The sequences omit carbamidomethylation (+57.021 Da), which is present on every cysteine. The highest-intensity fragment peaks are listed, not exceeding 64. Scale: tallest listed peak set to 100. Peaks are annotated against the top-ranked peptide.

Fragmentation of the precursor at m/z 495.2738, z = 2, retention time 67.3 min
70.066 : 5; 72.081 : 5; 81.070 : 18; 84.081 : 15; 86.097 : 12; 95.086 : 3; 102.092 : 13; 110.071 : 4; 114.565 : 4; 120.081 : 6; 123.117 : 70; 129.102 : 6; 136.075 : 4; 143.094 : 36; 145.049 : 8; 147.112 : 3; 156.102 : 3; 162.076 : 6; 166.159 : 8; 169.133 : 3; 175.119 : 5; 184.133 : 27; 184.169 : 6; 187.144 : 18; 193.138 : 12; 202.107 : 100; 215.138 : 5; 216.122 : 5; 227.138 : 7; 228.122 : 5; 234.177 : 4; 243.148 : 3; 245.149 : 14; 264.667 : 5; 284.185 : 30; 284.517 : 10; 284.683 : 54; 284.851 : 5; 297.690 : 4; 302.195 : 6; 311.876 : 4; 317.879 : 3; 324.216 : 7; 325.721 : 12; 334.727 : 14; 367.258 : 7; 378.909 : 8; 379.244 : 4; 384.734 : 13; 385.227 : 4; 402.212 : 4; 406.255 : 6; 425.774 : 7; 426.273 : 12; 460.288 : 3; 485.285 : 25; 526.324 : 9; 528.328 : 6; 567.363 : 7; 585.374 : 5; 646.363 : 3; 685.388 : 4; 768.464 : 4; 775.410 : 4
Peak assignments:
m/z 175.119: y1+
m/z 460.288: y4+
m/z 646.363: y5+
m/z 775.410: y6+
m/z 215.138: b2+
m/z 187.144: a2+
m/z 86.097: L/I immonium
ID: TLEWATLR (confidence 90%)
Modified residues: none
Chemical formula: C45H72N12O13
Precursor error: -1.1 ppm
Share of listed intensity explained: 7%
Bonds covered: 4 of 7
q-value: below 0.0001
Source protein: Glycerol-3-phosphate acyltransferase 3 (Gpat3, Q8C0N2)
Protein positions: 45-52
Precursor neutral mass: 988.533 Da
Order not fixed by the main ion series: T1-L2, A5-L7

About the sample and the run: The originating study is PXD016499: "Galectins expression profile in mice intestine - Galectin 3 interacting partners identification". The sample is from Mus musculus. Sample details: strain: C57BL/6; material: jejunum enterocytes. The proteins were cleaved with trypsin. Fragmentation mode: HCD.